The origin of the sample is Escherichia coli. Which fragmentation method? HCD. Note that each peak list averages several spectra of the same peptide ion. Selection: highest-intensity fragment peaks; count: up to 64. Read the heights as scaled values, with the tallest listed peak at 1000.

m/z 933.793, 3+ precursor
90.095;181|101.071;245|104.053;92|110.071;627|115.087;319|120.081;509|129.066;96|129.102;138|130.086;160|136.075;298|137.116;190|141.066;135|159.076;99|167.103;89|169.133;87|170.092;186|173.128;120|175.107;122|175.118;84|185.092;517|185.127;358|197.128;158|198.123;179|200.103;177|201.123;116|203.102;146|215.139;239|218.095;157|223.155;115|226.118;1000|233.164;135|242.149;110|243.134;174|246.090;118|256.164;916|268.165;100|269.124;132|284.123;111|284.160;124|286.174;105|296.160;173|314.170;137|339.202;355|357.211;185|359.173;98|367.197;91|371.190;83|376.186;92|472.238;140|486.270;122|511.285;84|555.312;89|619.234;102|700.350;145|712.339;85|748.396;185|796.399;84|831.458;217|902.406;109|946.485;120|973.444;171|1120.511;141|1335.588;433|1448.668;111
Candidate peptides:
1. TTVPQIFIDAQHIGGC(+57.02)DDLYALDAR(+10.01) 0.90
PTMs: carbamidomethylation on C16 and a heavy SILAC label on R25
Intensity explained: 44%
Protein: Glutaredoxin 3 (grxC, P0AC62)
Location: 51-75
Species: Escherichia coli
Residues whose order the peaks leave open: V3-H12, G14-D17, L19-Y20, A21-L22
Matched peaks: 101.071 [immonium Q]; 110.071 [immonium H]; 120.081 [immonium F]; 136.075 [immonium Y]; 175.107 [a2]; 185.092 [b2-H2O]; 185.127 [y1]; 203.102 [b2]; 256.164 [y2]; 284.160 [b3-H2O]; 339.202 [internal-PQI]; 371.190 [y3]; 376.186 [internal-FID]; 486.270 [internal-PQIF]; 555.312 [y5]; 831.458 [y7]; 946.485 [y8]; 1335.588 [y12]; 1448.668 [y13]